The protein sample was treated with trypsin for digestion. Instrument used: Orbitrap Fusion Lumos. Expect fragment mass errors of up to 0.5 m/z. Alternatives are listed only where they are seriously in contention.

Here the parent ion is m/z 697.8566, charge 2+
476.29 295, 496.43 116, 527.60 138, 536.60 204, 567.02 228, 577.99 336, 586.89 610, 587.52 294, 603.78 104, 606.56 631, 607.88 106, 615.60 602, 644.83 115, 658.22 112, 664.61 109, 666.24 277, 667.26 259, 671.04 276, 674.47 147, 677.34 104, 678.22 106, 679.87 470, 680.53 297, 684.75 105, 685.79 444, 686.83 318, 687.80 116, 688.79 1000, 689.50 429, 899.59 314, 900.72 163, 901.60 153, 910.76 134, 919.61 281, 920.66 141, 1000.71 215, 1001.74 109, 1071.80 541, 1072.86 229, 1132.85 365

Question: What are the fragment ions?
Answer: 496.43 is y5 | 919.61 is y10 | 1132.85 is y12 | 567.02 is y12(2+) | 476.29 is b4 | 899.59 is b9 | 1000.71 is b10 | 1071.80 is b11 | 536.60 is b11(2+) | 615.60 is b13(2+) | 688.79 is precursor-H2O(2+) | 900.72 is b9 isotope | 920.66 is y10 isotope | 1001.74 is b10 isotope | 1072.86 is b11 isotope

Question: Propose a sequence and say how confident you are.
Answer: YVGRPPSAATATGF
Assignment confidence: confident